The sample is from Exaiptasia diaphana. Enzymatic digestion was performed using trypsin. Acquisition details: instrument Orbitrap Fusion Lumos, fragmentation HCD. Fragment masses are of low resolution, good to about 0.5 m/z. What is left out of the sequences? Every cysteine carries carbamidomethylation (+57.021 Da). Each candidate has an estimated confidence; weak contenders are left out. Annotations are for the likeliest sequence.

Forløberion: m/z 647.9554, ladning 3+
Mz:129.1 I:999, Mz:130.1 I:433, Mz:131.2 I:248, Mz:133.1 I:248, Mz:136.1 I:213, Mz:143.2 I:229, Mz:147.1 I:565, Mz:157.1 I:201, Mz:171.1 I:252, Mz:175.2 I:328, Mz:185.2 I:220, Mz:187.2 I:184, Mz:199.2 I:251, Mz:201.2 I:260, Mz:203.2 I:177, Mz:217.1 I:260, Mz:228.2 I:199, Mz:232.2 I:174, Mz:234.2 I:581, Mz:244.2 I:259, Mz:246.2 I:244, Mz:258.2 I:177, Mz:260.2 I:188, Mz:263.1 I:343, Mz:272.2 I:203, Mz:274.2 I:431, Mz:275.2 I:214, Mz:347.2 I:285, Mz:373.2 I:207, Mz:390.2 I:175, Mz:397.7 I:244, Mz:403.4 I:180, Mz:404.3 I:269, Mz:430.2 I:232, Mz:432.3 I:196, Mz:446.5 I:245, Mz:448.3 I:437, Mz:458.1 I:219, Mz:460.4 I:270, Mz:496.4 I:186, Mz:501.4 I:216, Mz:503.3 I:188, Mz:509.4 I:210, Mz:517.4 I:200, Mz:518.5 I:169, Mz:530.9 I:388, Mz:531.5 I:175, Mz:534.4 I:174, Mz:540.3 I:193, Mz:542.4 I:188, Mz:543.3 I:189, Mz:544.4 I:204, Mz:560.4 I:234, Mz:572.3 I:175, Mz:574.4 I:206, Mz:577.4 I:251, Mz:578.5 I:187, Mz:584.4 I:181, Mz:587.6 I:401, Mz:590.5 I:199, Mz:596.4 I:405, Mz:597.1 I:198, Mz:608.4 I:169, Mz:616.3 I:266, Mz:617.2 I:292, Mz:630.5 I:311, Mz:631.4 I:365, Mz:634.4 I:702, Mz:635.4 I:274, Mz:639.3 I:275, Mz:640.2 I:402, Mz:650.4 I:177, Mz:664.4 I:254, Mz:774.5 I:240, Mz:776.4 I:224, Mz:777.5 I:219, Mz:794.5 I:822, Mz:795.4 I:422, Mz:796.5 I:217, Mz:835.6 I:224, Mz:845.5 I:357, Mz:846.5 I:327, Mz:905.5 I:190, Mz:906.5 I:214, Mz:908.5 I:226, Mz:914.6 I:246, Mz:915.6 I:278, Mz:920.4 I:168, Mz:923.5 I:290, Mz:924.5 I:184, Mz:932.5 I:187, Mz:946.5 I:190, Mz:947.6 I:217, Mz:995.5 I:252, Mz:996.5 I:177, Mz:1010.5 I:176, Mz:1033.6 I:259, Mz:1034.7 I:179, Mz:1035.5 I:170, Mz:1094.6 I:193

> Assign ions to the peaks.
147.1 (y1 +K) | 234.2 (y2 +S) | 347.2 (y3 +I) | 448.3 (y4 +T) | 577.4 (y5 +E) | 634.4 (y6 +G) | 794.5 (y7 +C) | 923.5 (y8 +E) | 1010.5 (y9 +S) | 274.2 (b2 +IC) | 373.2 (b3 +V) | 501.4 (b4 +K) | 845.5 (b8) | 932.5 (b9 +S) | 129.1 (y1-H2O) | 560.4 (y5-NH3) | 905.5 (y8-H2O) | 246.2 (a2) | 616.3 (b5 or y6-H2O) | 776.4 (y7-H2O or y15-H2O^2) | 635.4 (y6+i) | 795.4 (y7+i) | 924.5 (y8+i)

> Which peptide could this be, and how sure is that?
1) ICVKDDGGSSECGETISK (prob. 0.99)

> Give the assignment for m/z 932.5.
The peak at m/z 932.5 is b9: the first 9 residues (ICVKDDGGS), charge 1+.

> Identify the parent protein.
Uncharacterized protein (A0A913WPB1), residues 98 to 115.

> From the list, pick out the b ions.
b2, b3, b4, b8 and b9.